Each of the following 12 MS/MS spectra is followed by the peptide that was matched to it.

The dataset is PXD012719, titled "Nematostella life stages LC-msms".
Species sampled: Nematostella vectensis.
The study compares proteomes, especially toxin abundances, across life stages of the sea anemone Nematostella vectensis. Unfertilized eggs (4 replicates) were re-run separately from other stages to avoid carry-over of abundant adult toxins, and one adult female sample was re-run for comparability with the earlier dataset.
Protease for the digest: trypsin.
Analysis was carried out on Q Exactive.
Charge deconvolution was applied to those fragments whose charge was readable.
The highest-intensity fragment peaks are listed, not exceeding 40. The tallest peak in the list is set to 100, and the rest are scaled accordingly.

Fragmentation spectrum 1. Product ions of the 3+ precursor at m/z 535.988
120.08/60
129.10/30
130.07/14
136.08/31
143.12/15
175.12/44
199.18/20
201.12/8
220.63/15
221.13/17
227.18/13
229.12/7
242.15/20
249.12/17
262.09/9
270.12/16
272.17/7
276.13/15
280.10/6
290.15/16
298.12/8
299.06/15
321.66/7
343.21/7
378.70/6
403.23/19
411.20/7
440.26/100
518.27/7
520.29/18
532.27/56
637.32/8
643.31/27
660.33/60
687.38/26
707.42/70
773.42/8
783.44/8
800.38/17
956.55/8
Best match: LLGQFQLVGIPPAPR 0.99
Share of listed intensity explained: 50%
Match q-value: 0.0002
Stretches of unproven order: G3-Q6, L7-V8, I10-P11
Interpreted peaks:
120.08/60 "imm F"
129.10/30 "unknown"
130.07/14 "unknown"
136.08/31 "unknown"
143.12/15 "unknown"
175.12/44 "y1"
199.18/20 "a2"
201.12/8 "unknown"
220.63/15 "y4 2+"
221.13/17 "unknown"
227.18/13 "b2"
229.12/7 "unknown"
242.15/20 "internal-QL"
249.12/17 "unknown"
262.09/9 "unknown"
270.12/16 "unknown"
272.17/7 "y2"
276.13/15 "internal-QF"
280.10/6 "unknown"
290.15/16 "unknown"
298.12/8 "unknown"
299.06/15 "unknown"
321.66/7 "unknown"
343.21/7 "y3"
378.70/6 "unknown"
403.23/19 "unknown"
411.20/7 "unknown"
440.26/100 "y4"
518.27/7 "unknown"
520.29/18 "y5-NH3"
532.27/56 "unknown"
637.32/8 "unknown"
643.31/27 "unknown"
660.33/60 "unknown"
687.38/26 "b6"
707.42/70 "y7"
773.42/8 "unknown"
783.44/8 "b7-NH3"
800.38/17 "unknown"
956.55/8 "b9"

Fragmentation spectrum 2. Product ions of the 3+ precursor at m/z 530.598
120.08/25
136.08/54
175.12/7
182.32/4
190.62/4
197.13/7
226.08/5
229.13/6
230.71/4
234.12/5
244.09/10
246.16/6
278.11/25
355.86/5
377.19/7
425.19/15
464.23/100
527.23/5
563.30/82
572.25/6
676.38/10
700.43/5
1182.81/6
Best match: YNFFVNELVSMAR 0.99
Share of listed intensity explained: 89%
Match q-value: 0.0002
Stretches of unproven order: Y1-N2, V5-E7
Interpreted peaks:
120.08/25 "imm F"
136.08/54 "imm Y"
175.12/7 "y1"
182.32/4 "unknown"
190.62/4 "unknown"
197.13/7 "unknown"
226.08/5 "internal-NE-H2O"
229.13/6 "y2-NH3"
230.71/4 "unknown"
234.12/5 "unknown"
244.09/10 "internal-NE"
246.16/6 "y2"
278.11/25 "b2"
355.86/5 "unknown"
377.19/7 "y3"
425.19/15 "b3"
464.23/100 "y4"
527.23/5 "unknown"
563.30/82 "y5"
572.25/6 "b4"
676.38/10 "y6"
700.43/5 "unknown"
1182.81/6 "unknown"

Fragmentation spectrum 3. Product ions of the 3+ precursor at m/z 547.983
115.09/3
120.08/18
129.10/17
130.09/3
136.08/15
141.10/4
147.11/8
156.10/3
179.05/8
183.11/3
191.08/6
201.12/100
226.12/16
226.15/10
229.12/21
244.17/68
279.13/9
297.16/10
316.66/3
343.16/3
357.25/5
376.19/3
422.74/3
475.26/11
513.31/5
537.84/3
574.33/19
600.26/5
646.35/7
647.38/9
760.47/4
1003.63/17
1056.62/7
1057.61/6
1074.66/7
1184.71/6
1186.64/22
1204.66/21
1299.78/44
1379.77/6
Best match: DINPQAPTHVLVIPK 0.99
Share of listed intensity explained: 67%
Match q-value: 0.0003
Stretches of unproven order: D1-I2, P4-Q5, P7-L11
Interpreted peaks:
115.09/3 "unknown"
120.08/18 "unknown"
129.10/17 "y1-H2O"
130.09/3 "y1-NH3"
136.08/15 "unknown"
141.10/4 "unknown"
147.11/8 "y1"
156.10/3 "unknown"
179.05/8 "unknown"
183.11/3 "unknown"
191.08/6 "unknown"
201.12/100 "a2"
226.12/16 "internal-PQ"
226.15/10 "y2-H2O"
229.12/21 "b2"
244.17/68 "y2"
279.13/9 "unknown"
297.16/10 "internal-PQA"
316.66/3 "unknown"
343.16/3 "b3"
357.25/5 "y3"
376.19/3 "unknown"
422.74/3 "unknown"
475.26/11 "unknown"
513.31/5 "unknown"
537.84/3 "y10 2+"
574.33/19 "unknown"
600.26/5 "unknown"
646.35/7 "unknown"
647.38/9 "unknown"
760.47/4 "unknown"
1003.63/17 "y9"
1056.62/7 "unknown"
1057.61/6 "unknown"
1074.66/7 "y10"
1184.71/6 "y11-H2O"
1186.64/22 "b11"
1204.66/21 "unknown"
1299.78/44 "y12"
1379.77/6 "unknown"

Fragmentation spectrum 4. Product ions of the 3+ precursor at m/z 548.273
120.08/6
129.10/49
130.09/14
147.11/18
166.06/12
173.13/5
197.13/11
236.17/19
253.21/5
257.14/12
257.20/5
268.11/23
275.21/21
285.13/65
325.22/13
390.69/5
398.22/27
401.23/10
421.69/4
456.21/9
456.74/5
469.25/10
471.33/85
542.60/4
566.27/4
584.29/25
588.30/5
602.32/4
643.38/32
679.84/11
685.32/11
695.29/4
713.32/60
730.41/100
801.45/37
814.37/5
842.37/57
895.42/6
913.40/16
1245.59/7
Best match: FHLADEEASGDPVKK 0.99
Share of listed intensity explained: 90%
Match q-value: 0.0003
Stretches of unproven order: F1-H2, G10-D11, P12-V13
Interpreted peaks:
120.08/6 "imm F"
129.10/49 "y1-H2O"
130.09/14 "y1-NH3"
147.11/18 "y1"
166.06/12 "unknown"
173.13/5 "unknown"
197.13/11 "internal-PV"
236.17/19 "y4 2+"
253.21/5 "unknown"
257.14/12 "a2"
257.20/5 "y2-H2O"
268.11/23 "unknown"
275.21/21 "y2"
285.13/65 "b2"
325.22/13 "internal-PVK"
390.69/5 "unknown"
398.22/27 "b3"
401.23/10 "y8 2+"
421.69/4 "b7 2+"
456.21/9 "unknown"
456.74/5 "y9-H2O 2+"
469.25/10 "b4"
471.33/85 "y4"
542.60/4 "precursor-NH3 3+"
566.27/4 "b5-H2O"
584.29/25 "b5"
588.30/5 "unknown"
602.32/4 "unknown"
643.38/32 "y6"
679.84/11 "y13 2+"
685.32/11 "a6"
695.29/4 "unknown"
713.32/60 "b6"
730.41/100 "y7"
801.45/37 "y8"
814.37/5 "a7"
842.37/57 "b7"
895.42/6 "unknown"
913.40/16 "b8"
1245.59/7 "y12"

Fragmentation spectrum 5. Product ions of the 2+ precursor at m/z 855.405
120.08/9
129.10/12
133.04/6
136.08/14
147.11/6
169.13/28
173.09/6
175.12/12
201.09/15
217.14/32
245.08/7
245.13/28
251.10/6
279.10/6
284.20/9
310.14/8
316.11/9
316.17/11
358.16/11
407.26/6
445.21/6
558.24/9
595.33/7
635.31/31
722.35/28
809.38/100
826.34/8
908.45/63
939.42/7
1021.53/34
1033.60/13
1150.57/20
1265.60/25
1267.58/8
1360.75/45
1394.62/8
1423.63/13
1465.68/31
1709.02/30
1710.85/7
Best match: LMAEDELVSSPFSER 0.99
Share of listed intensity explained: 65%
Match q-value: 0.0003
Stretches of unproven order: L1-M2, P11-E14
Interpreted peaks:
120.08/9 "imm F"
129.10/12 "unknown"
133.04/6 "unknown"
136.08/14 "unknown"
147.11/6 "unknown"
169.13/28 "unknown"
173.09/6 "internal-AE-CO"
175.12/12 "y1"
201.09/15 "internal-AE"
217.14/32 "a2"
245.08/7 "internal-ED"
245.13/28 "b2"
251.10/6 "unknown"
279.10/6 "unknown"
284.20/9 "unknown"
310.14/8 "unknown"
316.11/9 "internal-AED"
316.17/11 "b3"
358.16/11 "internal-DEL"
407.26/6 "unknown"
445.21/6 "b4"
558.24/9 "unknown"
595.33/7 "unknown"
635.31/31 "y5"
722.35/28 "y6"
809.38/100 "y7"
826.34/8 "unknown"
908.45/63 "y8"
939.42/7 "unknown"
1021.53/34 "y9"
1033.60/13 "unknown"
1150.57/20 "y10"
1265.60/25 "y11"
1267.58/8 "unknown"
1360.75/45 "unknown"
1394.62/8 "unknown"
1423.63/13 "unknown"
1465.68/31 "y13"
1709.02/30 "unknown"
1710.85/7 "unknown"

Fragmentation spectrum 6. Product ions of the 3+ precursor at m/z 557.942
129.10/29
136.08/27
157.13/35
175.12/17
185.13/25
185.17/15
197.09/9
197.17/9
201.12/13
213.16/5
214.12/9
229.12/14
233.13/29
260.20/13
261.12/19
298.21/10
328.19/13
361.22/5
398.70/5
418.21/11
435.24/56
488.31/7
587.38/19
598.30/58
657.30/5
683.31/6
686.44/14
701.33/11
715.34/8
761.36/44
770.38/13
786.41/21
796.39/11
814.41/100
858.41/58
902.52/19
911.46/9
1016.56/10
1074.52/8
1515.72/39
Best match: GVDDRGTLPYYPYR 0.99
Share of listed intensity explained: 67%
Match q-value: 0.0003
Stretches of unproven order: G1-V2, D3-T7, P12-Y13
Interpreted peaks:
129.10/29 "a2"
136.08/27 "imm Y"
157.13/35 "unknown"
175.12/17 "y1"
185.13/25 "unknown"
185.17/15 "unknown"
197.09/9 "unknown"
197.17/9 "unknown"
201.12/13 "unknown"
213.16/5 "unknown"
214.12/9 "unknown"
229.12/14 "unknown"
233.13/29 "internal-PY-CO"
260.20/13 "unknown"
261.12/19 "internal-PY"
298.21/10 "unknown"
328.19/13 "unknown"
361.22/5 "unknown"
398.70/5 "b8-H2O 2+"
418.21/11 "y3-NH3"
435.24/56 "y3"
488.31/7 "unknown"
587.38/19 "unknown"
598.30/58 "y4"
657.30/5 "unknown"
683.31/6 "b7-H2O"
686.44/14 "unknown"
701.33/11 "b7"
715.34/8 "unknown"
761.36/44 "y5"
770.38/13 "unknown"
786.41/21 "a8"
796.39/11 "b8-H2O"
814.41/100 "b8"
858.41/58 "y6"
902.52/19 "unknown"
911.46/9 "b9"
1016.56/10 "unknown"
1074.52/8 "b10"
1515.72/39 "y12"

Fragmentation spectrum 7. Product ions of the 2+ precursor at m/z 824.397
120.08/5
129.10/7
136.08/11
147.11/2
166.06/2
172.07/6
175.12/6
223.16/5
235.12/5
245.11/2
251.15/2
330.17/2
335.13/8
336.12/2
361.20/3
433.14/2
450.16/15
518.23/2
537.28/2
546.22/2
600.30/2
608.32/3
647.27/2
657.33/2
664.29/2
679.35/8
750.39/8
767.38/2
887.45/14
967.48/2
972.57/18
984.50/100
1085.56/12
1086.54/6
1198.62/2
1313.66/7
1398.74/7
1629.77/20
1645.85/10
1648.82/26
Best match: NGYDLTPHAAANFTR 0.99
Share of listed intensity explained: 67%
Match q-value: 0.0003
Stretches of unproven order: N12-T14
Interpreted peaks:
120.08/5 "imm F"
129.10/7 "unknown"
136.08/11 "imm Y"
147.11/2 "unknown"
166.06/2 "unknown"
172.07/6 "b2"
175.12/6 "y1"
223.16/5 "unknown"
235.12/5 "internal-PH"
245.11/2 "unknown"
251.15/2 "unknown"
330.17/2 "internal-DLT"
335.13/8 "b3"
336.12/2 "internal-GYD"
361.20/3 "unknown"
433.14/2 "b4-NH3"
450.16/15 "b4"
518.23/2 "unknown"
537.28/2 "y4"
546.22/2 "b5-NH3"
600.30/2 "unknown"
608.32/3 "y5"
647.27/2 "b6-NH3"
657.33/2 "y12 2+"
664.29/2 "b6"
679.35/8 "y6"
750.39/8 "y7"
767.38/2 "y14 2+"
887.45/14 "y8"
967.48/2 "y9-NH3"
972.57/18 "unknown"
984.50/100 "y9"
1085.56/12 "y10"
1086.54/6 "unknown"
1198.62/2 "y11"
1313.66/7 "y12"
1398.74/7 "unknown"
1629.77/20 "unknown"
1645.85/10 "unknown"
1648.82/26 "unknown"

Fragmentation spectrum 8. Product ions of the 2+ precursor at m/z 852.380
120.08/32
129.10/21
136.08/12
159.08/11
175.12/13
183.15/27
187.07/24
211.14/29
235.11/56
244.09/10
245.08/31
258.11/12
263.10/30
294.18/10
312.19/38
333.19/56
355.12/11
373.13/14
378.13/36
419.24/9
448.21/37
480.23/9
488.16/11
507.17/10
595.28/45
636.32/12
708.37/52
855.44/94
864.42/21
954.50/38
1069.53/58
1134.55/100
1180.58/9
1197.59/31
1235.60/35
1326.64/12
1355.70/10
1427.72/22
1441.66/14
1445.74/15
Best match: DFDEQDVFLFDTGR 0.99
Share of listed intensity explained: 64%
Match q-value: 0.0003
Stretches of unproven order: D1-F2, T12-G13
Interpreted peaks:
120.08/32 "imm F"
129.10/21 "unknown"
136.08/12 "unknown"
159.08/11 "internal-TG"
175.12/13 "y1"
183.15/27 "unknown"
187.07/24 "unknown"
211.14/29 "unknown"
235.11/56 "a2"
244.09/10 "internal-QD"
245.08/31 "internal-DE"
258.11/12 "internal-EQ"
263.10/30 "b2"
294.18/10 "unknown"
312.19/38 "unknown"
333.19/56 "y3"
355.12/11 "internal-DEQ-H2O"
373.13/14 "internal-DEQ"
378.13/36 "b3"
419.24/9 "unknown"
448.21/37 "y4"
480.23/9 "unknown"
488.16/11 "internal-DEQD"
507.17/10 "b4"
595.28/45 "y5"
636.32/12 "unknown"
708.37/52 "y6"
855.44/94 "y7"
864.42/21 "unknown"
954.50/38 "y8"
1069.53/58 "y9"
1134.55/100 "unknown"
1180.58/9 "unknown"
1197.59/31 "y10"
1235.60/35 "unknown"
1326.64/12 "y11"
1355.70/10 "unknown"
1427.72/22 "unknown"
1441.66/14 "y12"
1445.74/15 "unknown"

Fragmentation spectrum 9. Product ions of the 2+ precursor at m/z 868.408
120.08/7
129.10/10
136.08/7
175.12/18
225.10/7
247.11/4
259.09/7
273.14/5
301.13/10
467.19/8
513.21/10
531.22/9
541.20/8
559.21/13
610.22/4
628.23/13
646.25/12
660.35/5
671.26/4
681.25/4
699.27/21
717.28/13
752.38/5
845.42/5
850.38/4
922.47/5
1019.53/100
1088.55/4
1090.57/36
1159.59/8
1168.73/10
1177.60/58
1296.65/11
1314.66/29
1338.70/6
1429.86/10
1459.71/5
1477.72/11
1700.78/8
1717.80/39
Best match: EEYHSAPGLAMLFDR 0.99
Share of listed intensity explained: 76%
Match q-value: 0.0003
Stretches of unproven order: G8-L9, A10-D14
Interpreted peaks:
120.08/7 "imm F"
129.10/10 "unknown"
136.08/7 "imm Y"
175.12/18 "y1"
225.10/7 "internal-HS"
247.11/4 "unknown"
259.09/7 "b2"
273.14/5 "internal-YH-CO"
301.13/10 "internal-YH"
467.19/8 "unknown"
513.21/10 "unknown"
531.22/9 "a4"
541.20/8 "b4-H2O"
559.21/13 "b4"
610.22/4 "unknown"
628.23/13 "b5-H2O"
646.25/12 "b5"
660.35/5 "unknown"
671.26/4 "unknown"
681.25/4 "unknown"
699.27/21 "b6-H2O"
717.28/13 "b6"
752.38/5 "y6"
845.42/5 "unknown"
850.38/4 "unknown"
922.47/5 "y8"
1019.53/100 "y9"
1088.55/4 "unknown"
1090.57/36 "y10"
1159.59/8 "y11-H2O"
1168.73/10 "unknown"
1177.60/58 "y11"
1296.65/11 "y12-H2O"
1314.66/29 "y12"
1338.70/6 "unknown"
1429.86/10 "unknown"
1459.71/5 "y13-H2O"
1477.72/11 "y13"
1700.78/8 "unknown"
1717.80/39 "unknown"

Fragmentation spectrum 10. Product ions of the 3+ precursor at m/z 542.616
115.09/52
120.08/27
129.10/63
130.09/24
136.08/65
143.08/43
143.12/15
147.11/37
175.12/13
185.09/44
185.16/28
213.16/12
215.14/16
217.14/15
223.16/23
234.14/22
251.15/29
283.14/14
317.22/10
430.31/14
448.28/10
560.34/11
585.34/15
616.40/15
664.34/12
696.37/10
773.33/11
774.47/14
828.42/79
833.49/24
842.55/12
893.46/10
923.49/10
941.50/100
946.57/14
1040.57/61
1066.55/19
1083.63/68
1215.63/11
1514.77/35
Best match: LQHEGVC[Carbamidomethyl]EIVNTVK 0.90
Share of listed intensity explained: 15%
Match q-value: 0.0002
Stretches of unproven order: L1-G5, C7-I9, V10-V13
Interpreted peaks:
115.09/52 "unknown"
120.08/27 "unknown"
129.10/63 "y1-H2O"
130.09/24 "y1-NH3"
136.08/65 "unknown"
143.08/43 "unknown"
143.12/15 "unknown"
147.11/37 "y1"
175.12/13 "unknown"
185.09/44 "unknown"
185.16/28 "unknown"
213.16/12 "unknown"
215.14/16 "unknown"
217.14/15 "unknown"
223.16/23 "unknown"
234.14/22 "unknown"
251.15/29 "unknown"
283.14/14 "b5 2+"
317.22/10 "unknown"
430.31/14 "unknown"
448.28/10 "unknown"
560.34/11 "y5"
585.34/15 "unknown"
616.40/15 "unknown"
664.34/12 "b6"
696.37/10 "unknown"
773.33/11 "unknown"
774.47/14 "unknown"
828.42/79 "unknown"
833.49/24 "unknown"
842.55/12 "unknown"
893.46/10 "unknown"
923.49/10 "unknown"
941.50/100 "unknown"
946.57/14 "unknown"
1040.57/61 "unknown"
1066.55/19 "unknown"
1083.63/68 "unknown"
1215.63/11 "unknown"
1514.77/35 "unknown"

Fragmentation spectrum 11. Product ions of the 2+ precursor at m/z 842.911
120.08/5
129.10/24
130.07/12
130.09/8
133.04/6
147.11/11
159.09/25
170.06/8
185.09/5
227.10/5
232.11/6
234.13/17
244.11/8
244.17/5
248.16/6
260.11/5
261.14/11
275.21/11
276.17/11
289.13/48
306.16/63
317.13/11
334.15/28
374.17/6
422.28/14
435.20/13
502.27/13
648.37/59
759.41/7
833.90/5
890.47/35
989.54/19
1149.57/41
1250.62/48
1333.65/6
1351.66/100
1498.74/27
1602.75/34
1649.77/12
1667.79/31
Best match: WFTTC[Carbamidomethyl]VNQPEFKK 0.99
Share of listed intensity explained: 73%
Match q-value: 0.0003
Stretches of unproven order: N7-Q8, P9-E10
Interpreted peaks:
120.08/5 "imm F"
129.10/24 "y1-H2O"
130.07/12 "unknown"
130.09/8 "y1-NH3"
133.04/6 "imm C(cam)"
147.11/11 "y1"
159.09/25 "imm W"
170.06/8 "unknown"
185.09/5 "unknown"
227.10/5 "internal-PE"
232.11/6 "internal-C[Carbamidomethyl]V-CO"
234.13/17 "unknown"
244.11/8 "unknown"
244.17/5 "unknown"
248.16/6 "unknown"
260.11/5 "internal-C[Carbamidomethyl]V"
261.14/11 "unknown"
275.21/11 "y2"
276.17/11 "internal-FK"
289.13/48 "unknown"
306.16/63 "a2"
317.13/11 "unknown"
334.15/28 "b2"
374.17/6 "internal-PEF"
422.28/14 "y3"
435.20/13 "b3"
502.27/13 "unknown"
648.37/59 "y5"
759.41/7 "y6-NH3"
833.90/5 "precursor-H2O 2+"
890.47/35 "y7"
989.54/19 "y8"
1149.57/41 "y9"
1250.62/48 "y10"
1333.65/6 "y11-H2O"
1351.66/100 "y11"
1498.74/27 "y12"
1602.75/34 "unknown"
1649.77/12 "unknown"
1667.79/31 "unknown"

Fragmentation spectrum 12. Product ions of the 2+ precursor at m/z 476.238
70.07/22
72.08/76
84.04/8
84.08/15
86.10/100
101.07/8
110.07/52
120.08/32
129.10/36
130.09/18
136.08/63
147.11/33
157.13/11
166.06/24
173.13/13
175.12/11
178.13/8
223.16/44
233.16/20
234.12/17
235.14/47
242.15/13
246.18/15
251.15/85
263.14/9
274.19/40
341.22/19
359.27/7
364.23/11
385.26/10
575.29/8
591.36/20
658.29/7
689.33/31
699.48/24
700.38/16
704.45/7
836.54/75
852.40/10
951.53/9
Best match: VYNWDVR 0.98
Share of listed intensity explained: 27%
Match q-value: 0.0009
Stretches of unproven order: W4-D5
Interpreted peaks:
70.07/22 "unknown"
72.08/76 "imm V"
84.04/8 "unknown"
84.08/15 "unknown"
86.10/100 "unknown"
101.07/8 "unknown"
110.07/52 "unknown"
120.08/32 "unknown"
129.10/36 "unknown"
130.09/18 "unknown"
136.08/63 "imm Y"
147.11/33 "unknown"
157.13/11 "unknown"
166.06/24 "unknown"
173.13/13 "unknown"
175.12/11 "y1"
178.13/8 "unknown"
223.16/44 "unknown"
233.16/20 "unknown"
234.12/17 "unknown"
235.14/47 "a2"
242.15/13 "unknown"
246.18/15 "unknown"
251.15/85 "unknown"
263.14/9 "b2"
274.19/40 "y2"
341.22/19 "unknown"
359.27/7 "unknown"
364.23/11 "unknown"
385.26/10 "unknown"
575.29/8 "y4"
591.36/20 "unknown"
658.29/7 "unknown"
689.33/31 "y5"
699.48/24 "unknown"
700.38/16 "unknown"
704.45/7 "unknown"
836.54/75 "unknown"
852.40/10 "y6"
951.53/9 "unknown"